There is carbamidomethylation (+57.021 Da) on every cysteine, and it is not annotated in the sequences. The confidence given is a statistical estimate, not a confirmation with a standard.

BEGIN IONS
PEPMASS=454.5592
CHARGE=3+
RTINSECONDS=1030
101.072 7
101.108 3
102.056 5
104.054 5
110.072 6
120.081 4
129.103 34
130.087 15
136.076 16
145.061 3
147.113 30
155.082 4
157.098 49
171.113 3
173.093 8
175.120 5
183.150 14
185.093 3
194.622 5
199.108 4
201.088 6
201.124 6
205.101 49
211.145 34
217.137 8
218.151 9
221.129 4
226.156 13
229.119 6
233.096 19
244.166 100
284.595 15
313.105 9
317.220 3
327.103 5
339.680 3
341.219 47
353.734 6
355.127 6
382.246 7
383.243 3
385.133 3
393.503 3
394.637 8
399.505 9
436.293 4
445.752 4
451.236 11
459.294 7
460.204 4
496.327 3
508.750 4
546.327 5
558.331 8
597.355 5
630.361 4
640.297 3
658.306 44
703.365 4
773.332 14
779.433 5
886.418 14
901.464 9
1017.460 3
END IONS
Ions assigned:
m/z 147.113: y1 +K
m/z 244.166: y2 +P
m/z 703.365: y6
m/z 901.464: y8 +PT
m/z 451.236: y8++
m/z 508.750: y9++ +D
m/z 233.096: b2 +TM
m/z 129.103: y1-H2O
m/z 130.087: y1-NH3
m/z 226.156: y2-H2O
m/z 205.101: a2
m/z 460.204: int. SKED
m/z 658.306: int. PTSKED
m/z 101.108: immonium K
m/z 102.056: immonium E
m/z 104.054: immonium M
Suggested sequence: TMIDPTSKEDPK
Chance of being right: 99%
Close rivals: none
PTMs: none
Elemental formula: C57H96N14O22S
Calculated monoisotopic mass: 1360.6544 Da
Precursor mass error: +1.0 ppm
Intensity explained: 46%
Cleavages seen: 6 of 11
Source protein: Beta-parvin (PARVB, Q9HBI1)
Taxon: Homo sapiens

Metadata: Derived from Homo sapiens. Proteolysis was carried out with trypsin. Method used for fragmentation: HCD.